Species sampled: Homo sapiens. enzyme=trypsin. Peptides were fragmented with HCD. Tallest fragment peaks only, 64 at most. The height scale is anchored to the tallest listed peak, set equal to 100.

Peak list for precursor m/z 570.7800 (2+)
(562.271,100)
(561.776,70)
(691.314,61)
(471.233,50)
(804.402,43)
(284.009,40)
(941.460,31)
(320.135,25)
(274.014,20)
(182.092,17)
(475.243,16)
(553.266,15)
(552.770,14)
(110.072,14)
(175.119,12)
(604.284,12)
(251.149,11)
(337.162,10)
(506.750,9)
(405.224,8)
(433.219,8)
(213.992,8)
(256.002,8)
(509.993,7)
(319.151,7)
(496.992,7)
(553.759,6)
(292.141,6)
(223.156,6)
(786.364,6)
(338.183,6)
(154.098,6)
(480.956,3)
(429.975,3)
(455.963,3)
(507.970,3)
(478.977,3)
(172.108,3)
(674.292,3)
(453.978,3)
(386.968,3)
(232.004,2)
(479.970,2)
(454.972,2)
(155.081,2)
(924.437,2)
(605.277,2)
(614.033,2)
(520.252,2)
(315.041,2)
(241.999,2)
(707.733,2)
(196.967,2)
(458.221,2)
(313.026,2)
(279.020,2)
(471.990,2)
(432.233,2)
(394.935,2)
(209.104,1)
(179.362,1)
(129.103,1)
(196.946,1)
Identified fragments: 110.07: immonium H | 172.11: a2 | 175.12: y1 | 182.09: b2-H2O | 209.10: AH internal | 223.16: HL-CO internal | 251.15: HL internal | 319.15: b3-H2O | 320.14: b3-NH3 | 337.16: b3 | 338.18: y2 | 432.23: b4-H2O | 433.22: b4-NH3 | 471.23: y7(2+) | 475.24: y3 | 506.75: y8(2+) | 520.25: b5-NH3 | 561.78: parent-H2O(2+) | 562.27: parent-NH3(2+) | 604.28: y4 | 674.29: y5-NH3 | 691.31: y5 | 804.40: y6 | 924.44: y7-NH3 | 941.46: y7
Top hit: QAHLSEHYR (very strong)
Elemental formula: C49H73N17O15; Calculated mass: 1139.5472 Da; Share of listed intensity explained: 72%; Cleavages seen: 8 of 8; From protein: Zinc finger protein 501 (ZNF501, Q96CX3); Position in protein: 230-238; Organism: Homo sapiens; Measured neutral mass: 1139.545 Da; Order not shown by the fragments: none